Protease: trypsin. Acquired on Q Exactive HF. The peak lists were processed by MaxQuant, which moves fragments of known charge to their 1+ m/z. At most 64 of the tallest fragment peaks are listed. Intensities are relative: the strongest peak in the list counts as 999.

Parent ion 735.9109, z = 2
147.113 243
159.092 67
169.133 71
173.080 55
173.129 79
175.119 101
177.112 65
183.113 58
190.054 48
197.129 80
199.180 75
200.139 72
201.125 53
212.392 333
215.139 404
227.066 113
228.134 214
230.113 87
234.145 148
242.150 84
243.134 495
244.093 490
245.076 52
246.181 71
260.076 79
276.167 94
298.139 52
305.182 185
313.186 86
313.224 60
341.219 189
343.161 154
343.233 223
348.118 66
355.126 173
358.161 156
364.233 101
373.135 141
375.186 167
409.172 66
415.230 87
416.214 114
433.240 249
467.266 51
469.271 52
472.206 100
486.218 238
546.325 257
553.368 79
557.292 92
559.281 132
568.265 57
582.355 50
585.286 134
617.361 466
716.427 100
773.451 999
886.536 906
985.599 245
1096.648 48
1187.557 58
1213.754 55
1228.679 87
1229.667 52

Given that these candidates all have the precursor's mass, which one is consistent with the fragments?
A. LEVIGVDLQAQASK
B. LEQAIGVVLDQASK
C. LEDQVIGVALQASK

Candidate C.

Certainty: 99%
Peak labels:
y8	773.451
y9	886.536
b2	243.134
int(DQ)	244.093
y6	617.361
a2	215.139
y5	546.325
y4	433.240
y10	985.599
y1	147.113
b4	486.218
int(QV)	228.134
int(QVI)	341.219
y3	305.182
int(EDQ-H2O)	355.126
b3	358.161
int(DQV)	343.161
y2	234.145
int(EDQ)	373.135
b5	585.286
y4-NH3	416.214
int(ED-H2O)	227.066
y7	716.427
int(EDQV)	472.206
a5	557.292
y12	1228.679
y4-H2O	415.230
int(ALQ)	313.186
int(LQ)	242.150
int(QV-CO)	200.139
b5-NH3	568.265
int(ED)	245.076